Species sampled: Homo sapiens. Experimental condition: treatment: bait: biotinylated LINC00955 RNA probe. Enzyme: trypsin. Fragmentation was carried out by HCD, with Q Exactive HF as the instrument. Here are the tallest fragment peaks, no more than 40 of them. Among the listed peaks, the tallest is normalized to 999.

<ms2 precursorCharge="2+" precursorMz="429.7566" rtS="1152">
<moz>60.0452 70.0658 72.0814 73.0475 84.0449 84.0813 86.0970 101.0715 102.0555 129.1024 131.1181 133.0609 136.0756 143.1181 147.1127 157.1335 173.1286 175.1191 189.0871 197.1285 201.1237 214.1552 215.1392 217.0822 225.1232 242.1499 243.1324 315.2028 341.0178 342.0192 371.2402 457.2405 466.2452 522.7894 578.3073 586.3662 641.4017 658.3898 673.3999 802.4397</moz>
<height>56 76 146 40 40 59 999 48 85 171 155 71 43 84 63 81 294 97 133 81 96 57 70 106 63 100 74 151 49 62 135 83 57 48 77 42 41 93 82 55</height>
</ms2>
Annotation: 60.05 -> a(1); 84.04 -> immonium Q-NH3; 84.08 -> immonium K-NH3; 86.10 -> immonium L/I; 101.07 -> immonium Q; 129.10 -> y(1)-H2O; 147.11 -> y(1); 173.13 -> a(2); 201.12 -> b(2); 457.24 -> y(4)-NH3; 658.39 -> y(6)
Ranking:
1. SLALQAQK [about even]
Observed mass: 857.499 Da
Likely co-fragmented peptide: LQIEESSKPVR, charge 3, m/z 429.24; its peaks: 175.12 -> y(1); 242.15 -> b(2); 371.24 -> y(3); 586.37 -> y(5); 673.40 -> y(6); 802.44 -> y(7)